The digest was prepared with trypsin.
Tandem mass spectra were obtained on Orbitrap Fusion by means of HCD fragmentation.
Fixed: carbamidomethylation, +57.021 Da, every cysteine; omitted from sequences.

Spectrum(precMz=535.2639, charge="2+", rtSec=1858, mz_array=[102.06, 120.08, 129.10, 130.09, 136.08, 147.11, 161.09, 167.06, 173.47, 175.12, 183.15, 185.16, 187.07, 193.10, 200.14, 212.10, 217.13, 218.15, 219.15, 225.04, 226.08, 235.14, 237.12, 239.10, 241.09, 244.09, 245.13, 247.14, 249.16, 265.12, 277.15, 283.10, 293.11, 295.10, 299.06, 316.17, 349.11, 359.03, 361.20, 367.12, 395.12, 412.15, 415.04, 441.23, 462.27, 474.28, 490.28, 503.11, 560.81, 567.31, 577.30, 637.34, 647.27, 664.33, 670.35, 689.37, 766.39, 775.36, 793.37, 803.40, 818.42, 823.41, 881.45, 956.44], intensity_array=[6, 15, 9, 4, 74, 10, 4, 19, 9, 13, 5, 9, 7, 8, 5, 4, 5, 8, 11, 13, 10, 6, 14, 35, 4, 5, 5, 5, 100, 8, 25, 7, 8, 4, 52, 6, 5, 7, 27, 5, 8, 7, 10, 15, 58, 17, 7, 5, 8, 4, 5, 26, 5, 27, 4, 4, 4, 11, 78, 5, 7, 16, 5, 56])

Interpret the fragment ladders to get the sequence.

In neutral form, the 2+ precursor at m/z 535.2639 has a mass of 1068.513 Da.

From a start of water plus a proton (19.018), the y ions read from the C-terminal end:
y1 147.11: +128.09 = K
y2 218.15: +71.04 = A
y4 462.27: +244.12 = maybe F + P, or L/I + M; order not shown
y5 577.30: +115.03 = D
y6 664.33: +87.03 = S
y7 793.37: +129.04 = E
y8 956.44: +163.07 = Y
Interval from the last y ion to the full peptide (MH+): 113.08 = L/I

Putting the steps together: LYESD[244.12 Da]AK. This is not a full sequence. L is written for L/I.

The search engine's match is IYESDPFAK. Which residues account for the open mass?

PF weighs 244.121, for the gap of 244.12.
Its calculated mass is 1068.513 Da, and the precursor gives 1068.513.

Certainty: 0.99
Interpreted peaks: 147.11: y1, 218.15: y2, 462.27: y4, 577.30: y5, 664.33: y6, 793.37: y7, 956.44: y8, 277.15: b2, 129.10: y1-H2O, 130.09: y1-NH3, 200.14: y2-H2O, 775.36: y7-H2O, 249.16: a2, 217.13: PF-CO internal, 245.13: PF internal, 265.12: YE-CO internal, 293.11: YE internal, 316.17: PFA internal, 102.06: immonium E, 120.08: immonium F, 136.08: immonium Y